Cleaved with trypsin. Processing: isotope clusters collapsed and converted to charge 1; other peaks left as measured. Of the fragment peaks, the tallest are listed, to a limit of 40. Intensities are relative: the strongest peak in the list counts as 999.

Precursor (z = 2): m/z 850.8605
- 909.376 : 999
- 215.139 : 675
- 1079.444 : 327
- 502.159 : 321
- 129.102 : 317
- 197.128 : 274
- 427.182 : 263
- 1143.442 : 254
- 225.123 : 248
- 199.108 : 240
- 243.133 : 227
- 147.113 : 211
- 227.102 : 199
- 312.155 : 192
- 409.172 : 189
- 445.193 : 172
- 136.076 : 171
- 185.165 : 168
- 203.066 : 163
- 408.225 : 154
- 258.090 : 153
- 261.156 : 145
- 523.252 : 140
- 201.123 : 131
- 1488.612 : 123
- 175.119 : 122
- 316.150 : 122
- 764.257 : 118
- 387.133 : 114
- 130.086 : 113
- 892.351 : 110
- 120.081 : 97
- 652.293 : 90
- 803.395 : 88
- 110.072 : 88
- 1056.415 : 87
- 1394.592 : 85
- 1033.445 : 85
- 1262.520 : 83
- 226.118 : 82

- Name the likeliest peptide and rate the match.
    ELSDISM(+15.99)PC(+57.02)EDFNK: 0.99

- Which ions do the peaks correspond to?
  909.376 -> y7+, 215.139 -> a2+, 1079.444 -> y9-CH4SO+, 502.159 -> int. PC(+57.02)ED, 129.102 -> y1-H2O+, 427.182 -> b4-H2O+, 1143.442 -> y9+, 225.123 -> b2-H2O+, 243.133 -> b2+, 147.113 -> y1+, 312.155 -> b3-H2O+, 445.193 -> b4+, 203.066 -> int. SD, 408.225 -> y3+, 258.090 -> int. PC(+57.02), 261.156 -> y2+, 523.252 -> y4+, 201.123 -> int. LS, 316.150 -> int. LSD, 387.133 -> int. PC(+57.02)E, 130.086 -> y1-NH3+, 892.351 -> y7-NH3+, 120.081 -> imm. F, 652.293 -> y5+, 1056.415 -> y8+, 1394.592 -> y12-CH4SO+

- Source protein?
  Uncharacterized protein LOC118268974 (LOC118268974, A0A9R0D4N4, Spodoptera frugiperda), residues 1565 to 1578; the same sequence is also encoded elsewhere (other genes: 1).

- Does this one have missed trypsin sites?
  None.

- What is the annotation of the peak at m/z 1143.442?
  m/z: 1143.442 | Ion: y9+ | Description: the last 9 residues (SMPCEDFNK), charge 1+